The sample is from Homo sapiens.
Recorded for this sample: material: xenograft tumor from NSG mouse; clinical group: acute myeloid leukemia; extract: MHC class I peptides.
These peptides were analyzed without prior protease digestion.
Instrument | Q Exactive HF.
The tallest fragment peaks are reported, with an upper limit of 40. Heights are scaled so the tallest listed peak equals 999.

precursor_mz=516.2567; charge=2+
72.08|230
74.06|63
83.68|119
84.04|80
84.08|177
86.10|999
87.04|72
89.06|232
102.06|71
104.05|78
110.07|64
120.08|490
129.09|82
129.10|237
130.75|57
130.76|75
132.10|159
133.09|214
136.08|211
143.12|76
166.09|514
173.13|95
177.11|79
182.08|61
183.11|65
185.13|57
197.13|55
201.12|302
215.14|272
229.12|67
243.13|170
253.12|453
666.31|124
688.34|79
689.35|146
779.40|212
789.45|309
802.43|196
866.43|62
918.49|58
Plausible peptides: {"KETSYGLSF": "high"}
Modified residues: none; Formula: C47H70N10O16; Monoisotopic mass: 1030.4971 Da; Share of listed intensity explained: 55%; Bond coverage: 3 of 8; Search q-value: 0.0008; Source protein: Sorting and assembly machinery component 50 homolog (SAMM50, Q9Y512); Protein's organism: Homo sapiens
Identified fragments: imm(L/I) 86.10, y1 166.09, imm(F) 120.08, y2 253.12, int LS 201.12, b7 779.40, imm(Y) 136.08, imm(K-NH3) 84.08, b6 666.31, int LS-CO 173.13, imm(E-H2O) 84.04, imm(E) 102.06, int LS-H2O 183.11, imm(T) 74.06, b8 866.43